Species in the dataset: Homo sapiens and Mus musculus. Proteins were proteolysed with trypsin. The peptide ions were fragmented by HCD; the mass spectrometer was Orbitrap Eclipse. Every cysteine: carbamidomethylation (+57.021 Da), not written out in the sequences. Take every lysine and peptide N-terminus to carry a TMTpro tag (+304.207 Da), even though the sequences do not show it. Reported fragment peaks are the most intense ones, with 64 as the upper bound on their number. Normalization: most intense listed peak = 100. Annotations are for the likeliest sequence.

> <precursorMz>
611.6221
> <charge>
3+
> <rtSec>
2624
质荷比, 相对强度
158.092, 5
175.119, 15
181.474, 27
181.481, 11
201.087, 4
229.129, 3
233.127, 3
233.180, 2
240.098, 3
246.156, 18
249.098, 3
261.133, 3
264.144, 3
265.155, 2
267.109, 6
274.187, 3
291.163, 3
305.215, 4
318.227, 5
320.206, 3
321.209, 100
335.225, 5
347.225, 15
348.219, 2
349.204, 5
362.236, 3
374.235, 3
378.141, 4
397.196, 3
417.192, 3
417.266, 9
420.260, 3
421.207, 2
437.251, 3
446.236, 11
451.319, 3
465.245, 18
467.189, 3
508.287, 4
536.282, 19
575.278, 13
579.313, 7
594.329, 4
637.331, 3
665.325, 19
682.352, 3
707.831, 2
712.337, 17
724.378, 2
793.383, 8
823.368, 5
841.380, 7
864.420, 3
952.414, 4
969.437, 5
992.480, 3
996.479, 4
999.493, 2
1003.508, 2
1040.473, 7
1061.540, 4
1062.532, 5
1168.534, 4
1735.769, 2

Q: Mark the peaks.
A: y1-NH3 (158.092); y1 (175.119); y2-NH3 (229.129); y2 (246.156); tag ion (305.215); a1 (437.251); y4 (446.236); b1 (465.245); EHEA internal (467.189); a2 (508.287); b2 (536.282); y5 (575.278); a3 (637.331); b3 (665.325); y6 (712.337); b4 (793.383); y7-H2O (823.368); y7 (841.380); b5 (864.420); y8-NH3 (952.414); y8 (969.437); b6 (992.480); y9 (1040.473); y10 (1168.534)

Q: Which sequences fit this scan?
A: CAEQAQEHEAEAR (0.99)

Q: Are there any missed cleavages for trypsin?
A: No site was missed.

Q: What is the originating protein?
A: Centrosome-associated protein CEP250 (Cep250, Q60952, Mus musculus), residues 1902 to 1914.

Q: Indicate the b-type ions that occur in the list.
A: b1, b2, b3, b4, b5 and b6.

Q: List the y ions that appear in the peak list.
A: y1, y2, y4, y5, y6, y7, y8, y9 and y10.